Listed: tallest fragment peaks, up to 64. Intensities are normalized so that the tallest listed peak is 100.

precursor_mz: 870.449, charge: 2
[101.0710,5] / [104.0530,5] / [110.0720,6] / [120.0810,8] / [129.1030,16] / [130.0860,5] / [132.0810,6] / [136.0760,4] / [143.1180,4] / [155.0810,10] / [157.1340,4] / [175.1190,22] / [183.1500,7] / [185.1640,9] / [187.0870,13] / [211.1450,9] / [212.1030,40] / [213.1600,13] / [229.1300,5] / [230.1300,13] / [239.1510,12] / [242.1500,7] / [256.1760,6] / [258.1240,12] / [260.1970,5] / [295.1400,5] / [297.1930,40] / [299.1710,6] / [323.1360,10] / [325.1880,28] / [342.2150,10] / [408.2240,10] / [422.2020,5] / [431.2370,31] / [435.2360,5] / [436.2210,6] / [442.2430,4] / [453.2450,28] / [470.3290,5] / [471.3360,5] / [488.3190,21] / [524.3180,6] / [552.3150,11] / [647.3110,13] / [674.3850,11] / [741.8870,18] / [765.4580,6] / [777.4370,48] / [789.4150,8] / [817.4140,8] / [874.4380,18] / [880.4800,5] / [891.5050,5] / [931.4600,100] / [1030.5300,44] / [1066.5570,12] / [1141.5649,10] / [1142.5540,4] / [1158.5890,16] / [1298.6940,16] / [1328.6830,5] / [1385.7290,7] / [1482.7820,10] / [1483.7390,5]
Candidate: AWPGGLQVGGGITDANAR, 0.99
Chemical formula: C75H118N24O24; Backbone bonds with an ion: 10 of 17; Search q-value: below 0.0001
What each peak is:
101.0710,imm Q
175.1190,y1
212.1030,int. PGG
229.1300,y2-NH3
230.1300,a2
258.1240,b2
299.1710,int. GLQ
325.1880,int. PGGL
431.2370,y4
453.2450,int. PGGLQ
552.3150,int. PGGLQV
647.3110,y6
741.8870,y16^2
817.4140,y8
874.4380,y9
931.4600,y10
1030.5300,y11
1141.5649,y12-NH3
1158.5890,y12
1328.6830,y14

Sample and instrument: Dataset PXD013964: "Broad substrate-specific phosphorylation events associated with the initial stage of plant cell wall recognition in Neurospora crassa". Species sampled: Neurospora crassa. Protein cleavage by trypsin. Spectra from Q Exactive.